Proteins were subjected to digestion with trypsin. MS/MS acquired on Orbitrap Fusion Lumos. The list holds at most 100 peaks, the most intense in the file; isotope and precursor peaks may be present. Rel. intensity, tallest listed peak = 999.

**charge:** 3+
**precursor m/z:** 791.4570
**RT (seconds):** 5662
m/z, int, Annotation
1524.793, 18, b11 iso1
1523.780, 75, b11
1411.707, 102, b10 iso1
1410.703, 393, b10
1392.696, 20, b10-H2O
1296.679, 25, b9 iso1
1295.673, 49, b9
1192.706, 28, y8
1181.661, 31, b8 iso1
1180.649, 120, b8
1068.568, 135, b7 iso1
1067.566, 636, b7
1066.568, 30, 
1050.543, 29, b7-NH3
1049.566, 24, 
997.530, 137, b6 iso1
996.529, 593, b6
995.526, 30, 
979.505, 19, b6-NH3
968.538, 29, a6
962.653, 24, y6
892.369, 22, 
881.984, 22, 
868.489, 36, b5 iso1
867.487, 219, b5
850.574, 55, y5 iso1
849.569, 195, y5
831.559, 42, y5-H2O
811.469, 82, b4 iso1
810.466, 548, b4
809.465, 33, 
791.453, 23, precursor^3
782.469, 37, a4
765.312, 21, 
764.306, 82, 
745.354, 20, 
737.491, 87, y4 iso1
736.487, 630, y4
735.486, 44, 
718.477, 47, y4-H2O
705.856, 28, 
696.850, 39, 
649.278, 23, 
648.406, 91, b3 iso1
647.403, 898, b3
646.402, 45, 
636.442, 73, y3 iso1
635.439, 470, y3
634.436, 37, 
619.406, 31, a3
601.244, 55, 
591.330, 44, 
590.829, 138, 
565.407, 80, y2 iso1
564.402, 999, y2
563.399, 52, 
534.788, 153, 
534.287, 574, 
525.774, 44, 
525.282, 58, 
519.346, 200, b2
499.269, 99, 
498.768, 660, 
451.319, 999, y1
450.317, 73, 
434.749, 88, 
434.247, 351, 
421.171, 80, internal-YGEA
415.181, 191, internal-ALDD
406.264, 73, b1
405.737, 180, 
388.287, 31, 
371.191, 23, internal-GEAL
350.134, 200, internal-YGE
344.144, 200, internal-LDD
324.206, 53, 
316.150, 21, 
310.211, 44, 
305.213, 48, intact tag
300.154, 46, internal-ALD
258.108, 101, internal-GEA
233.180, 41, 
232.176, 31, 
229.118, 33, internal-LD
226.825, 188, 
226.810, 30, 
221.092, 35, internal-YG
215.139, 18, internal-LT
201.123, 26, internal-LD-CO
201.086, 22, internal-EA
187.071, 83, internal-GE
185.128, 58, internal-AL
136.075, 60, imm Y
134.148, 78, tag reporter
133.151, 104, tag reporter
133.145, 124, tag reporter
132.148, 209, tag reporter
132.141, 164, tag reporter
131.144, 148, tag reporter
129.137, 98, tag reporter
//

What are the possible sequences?
[TMTpro]-TLQYGEALDDLLTAIK[TMTpro]
How sure: 0.99

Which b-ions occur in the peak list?
b1, b2, b3, b4, b5, b6, b7, b8, b9, b10 and b11.

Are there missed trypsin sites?
Missed cleavages: none.

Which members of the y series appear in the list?
y1, y2, y3, y4, y5, y6 and y8.